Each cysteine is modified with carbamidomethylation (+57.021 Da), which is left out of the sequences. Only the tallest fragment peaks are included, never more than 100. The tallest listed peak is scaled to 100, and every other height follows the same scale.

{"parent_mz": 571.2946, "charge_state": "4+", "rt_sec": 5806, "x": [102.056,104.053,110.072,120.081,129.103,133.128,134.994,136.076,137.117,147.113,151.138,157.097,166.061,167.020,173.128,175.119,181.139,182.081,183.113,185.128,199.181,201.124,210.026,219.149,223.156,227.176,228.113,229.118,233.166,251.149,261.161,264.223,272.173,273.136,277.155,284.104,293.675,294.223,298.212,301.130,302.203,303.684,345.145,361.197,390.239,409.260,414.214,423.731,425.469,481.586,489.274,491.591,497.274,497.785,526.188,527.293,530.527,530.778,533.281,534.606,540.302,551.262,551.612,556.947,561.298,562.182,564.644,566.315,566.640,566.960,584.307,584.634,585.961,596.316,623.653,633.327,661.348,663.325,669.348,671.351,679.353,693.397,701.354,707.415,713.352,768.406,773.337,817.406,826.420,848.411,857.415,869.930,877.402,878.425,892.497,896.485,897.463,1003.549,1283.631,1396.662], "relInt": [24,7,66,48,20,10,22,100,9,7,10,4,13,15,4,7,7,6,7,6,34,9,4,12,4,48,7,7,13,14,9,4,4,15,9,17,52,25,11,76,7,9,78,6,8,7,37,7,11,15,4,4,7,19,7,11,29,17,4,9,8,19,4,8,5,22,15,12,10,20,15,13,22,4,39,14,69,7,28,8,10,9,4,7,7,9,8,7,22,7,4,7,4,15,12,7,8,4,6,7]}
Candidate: YHLLSPEDREELVDGTRPR (90%)
Calculated monoisotopic mass: 2281.1451 Da
Mass error: +1.8 ppm
Precursor neutral mass: 2281.149 Da
Residues whose order the peaks leave open: P6-E7, D8-D14, G15-R17
Peak labels:
m/z 136.076: Y immonium
m/z 301.130: b2+
m/z 661.348: y17+++
m/z 110.072: H immonium
m/z 293.675: y5++
m/z 623.653: y16+++
m/z 414.214: b3+
m/z 530.527: y18++++
m/z 102.056: E immonium
m/z 585.961: y15+++
m/z 530.778: y18++++ isotope
m/z 273.136: a2+
m/z 481.586: y12+++
m/z 878.425: y15++
m/z 527.293: b4+
m/z 556.947: y14+++
m/z 175.119: y1+
m/z 896.485: y8-NH3+
m/z 869.930: y15-NH3++
m/z 713.352: y12-NH3++
m/z 272.173: y2+
m/z 596.316: b5-H2O+

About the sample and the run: The sample was prepared from Homo sapiens. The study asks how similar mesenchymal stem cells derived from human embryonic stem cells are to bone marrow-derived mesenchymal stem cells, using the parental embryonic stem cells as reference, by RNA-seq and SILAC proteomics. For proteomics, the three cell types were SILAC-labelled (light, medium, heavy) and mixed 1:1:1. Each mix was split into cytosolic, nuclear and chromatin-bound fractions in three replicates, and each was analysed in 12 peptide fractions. Sample details: material: cultured cells; method: SILAC triplex (light, medium, heavy), Q Exactive HCD DDA; mixed cell types: embryonic stem cells, embryonic stem cell-derived MSC, bone marrow-derived MSC; extract: chromatin-bound protein fraction; fraction: 3. Peptides were generated by digestion with trypsin. Fragmentation used: HCD.